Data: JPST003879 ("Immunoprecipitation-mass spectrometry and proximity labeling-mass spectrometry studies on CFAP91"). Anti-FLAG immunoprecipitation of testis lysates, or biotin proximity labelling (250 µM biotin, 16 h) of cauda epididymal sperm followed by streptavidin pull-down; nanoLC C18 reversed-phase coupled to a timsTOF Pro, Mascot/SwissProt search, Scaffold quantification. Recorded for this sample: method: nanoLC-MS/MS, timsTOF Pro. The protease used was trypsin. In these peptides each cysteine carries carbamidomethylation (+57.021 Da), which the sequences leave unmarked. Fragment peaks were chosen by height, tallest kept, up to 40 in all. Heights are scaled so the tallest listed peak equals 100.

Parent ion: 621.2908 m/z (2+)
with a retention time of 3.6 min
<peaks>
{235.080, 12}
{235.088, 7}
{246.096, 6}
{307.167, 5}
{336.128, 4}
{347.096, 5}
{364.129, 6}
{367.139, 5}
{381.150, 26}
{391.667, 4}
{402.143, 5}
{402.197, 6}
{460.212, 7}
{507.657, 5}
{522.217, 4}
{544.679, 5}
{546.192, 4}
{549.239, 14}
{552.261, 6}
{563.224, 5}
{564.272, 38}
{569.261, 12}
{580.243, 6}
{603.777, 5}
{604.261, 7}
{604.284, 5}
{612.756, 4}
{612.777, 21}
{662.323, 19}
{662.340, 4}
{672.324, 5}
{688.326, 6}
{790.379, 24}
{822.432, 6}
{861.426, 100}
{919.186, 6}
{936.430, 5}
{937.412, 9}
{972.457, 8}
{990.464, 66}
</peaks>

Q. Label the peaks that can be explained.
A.
* 549.239 = y4
* 662.323 = y5 +I
* 790.379 = y6 +Q
* 861.426 = y7 +A
* 990.464 = y8 +E
* 564.272 = y9++ +H
* 381.150 = b3 +NHE
* 580.243 = b5 +AQ
* 936.430 = b8 +IQD
* 972.457 = y8-H2O
* 235.080 = b2-NH3
* 364.129 = b3-NH3
* 563.224 = b5-NH3
* 402.197 = b7-H2O++
* 612.777 = parent-NH3++

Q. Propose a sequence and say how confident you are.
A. NHEAQIQDMR
Estimated confidence: 0.99
Could also be: n/a

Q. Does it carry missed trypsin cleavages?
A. Count: 0.

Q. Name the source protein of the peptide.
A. Myosin-10 (Myh10, Q61879), residues 1189 to 1198.

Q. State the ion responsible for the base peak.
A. The ion observed at m/z 861.426 is y7. It represents the last 7 residues (AQIQDMR), charge 1+.

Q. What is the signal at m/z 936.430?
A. m/z 936.430 is b8: the first 8 residues (NHEAQIQD), charge 1+.